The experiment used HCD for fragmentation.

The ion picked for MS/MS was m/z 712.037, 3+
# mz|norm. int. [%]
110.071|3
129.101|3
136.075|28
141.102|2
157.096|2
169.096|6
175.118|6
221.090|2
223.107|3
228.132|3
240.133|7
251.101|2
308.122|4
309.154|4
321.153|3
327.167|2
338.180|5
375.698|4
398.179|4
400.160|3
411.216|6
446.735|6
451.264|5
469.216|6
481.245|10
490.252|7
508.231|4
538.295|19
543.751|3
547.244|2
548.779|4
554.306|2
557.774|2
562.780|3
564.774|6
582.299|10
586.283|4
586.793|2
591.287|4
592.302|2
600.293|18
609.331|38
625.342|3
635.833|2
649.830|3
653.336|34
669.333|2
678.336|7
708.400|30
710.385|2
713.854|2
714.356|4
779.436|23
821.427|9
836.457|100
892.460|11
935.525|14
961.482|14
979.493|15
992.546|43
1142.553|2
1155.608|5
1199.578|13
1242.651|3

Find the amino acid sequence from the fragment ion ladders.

Precursor m/z 712.037, charge 3+, neutral mass 2133.089 Da.

Take water plus a proton (19.018) as the start and read the y series from the C-terminus:
y1 175.118: +156.100 = R
y2 338.180: +163.062 = Y
y3 451.264: +113.084 = L/I
y4 538.295: +87.031 = S
y5 609.331: +71.036 = A
y6 708.400: +99.069 = V
y7 779.436: +71.036 = A
y8 836.457: +57.021 = G
y9 935.525: +99.068 = V
y10 992.546: +57.021 = G
y11 1155.608: +163.062 = Y
Last y -> MH+ (whole peptide): 978.49 = residues left unassigned

b-ion ladder, read starting at the N-terminus, from a single proton (1.007):
b(n) 398.179: +397.172 = residues left unassigned
b(n) 469.216: +71.037 = A
b(n) 582.299: +113.083 = L/I
b(n) 653.336: +71.037 = A
b(n) 821.427: +168.091 = perhaps A + P (order unknown)
b(n) 892.460: +71.033 = A
b(n) 979.493: +87.033 = S
b(n) 1142.553: +163.060 = Y
b(n) 1199.578: +57.025 = G

Together the steps give [397.172 Da]ALA[168.091 Da]ASYGVGAVASLYR, with each open stretch written as its mass. L is written for L/I.

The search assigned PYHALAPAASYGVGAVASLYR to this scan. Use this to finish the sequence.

PYH weighs 397.175, for the gap of 397.172.
PA weighs 168.090, for the gap of 168.091.
Total: 2133.101 Da calculated, 2133.089 Da from the precursor.

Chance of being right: 99%
Explained peaks:
175.118  y1
338.180  y2
451.264  y3
538.295  y4
609.331  y5
708.400  y6
779.436  y7
836.457  y8
935.525  y9
992.546  y10
1155.608  y11
398.179  b3
469.216  b4
582.299  b5
653.336  b6
375.698  b7^2
821.427  b8
411.216  b8^2
892.460  b9
446.735  b9^2
979.493  b10
490.252  b10^2
1142.553  b11
1199.578  b12
600.293  b12^2
649.830  b13^2
678.336  b14^2
713.854  b15^2
321.153  y2-NH3
592.302  y5-NH3
961.482  b10-H2O
481.245  b10-H2O^2
562.780  b11-H2O^2
591.287  b12-H2O^2
669.333  b14-H2O^2
554.306  a5
625.342  a6
129.101  internal GV-CO
141.102  internal AP-CO
157.096  internal GV
169.096  internal AP
221.090  internal YG
223.107  internal SY-CO
228.132  internal VGA
240.133  internal APA
251.101  internal SY
308.122  internal SYG
547.244  internal PAASYG
110.071  imm(H)
136.075  imm(Y)
714.356  b15^2+i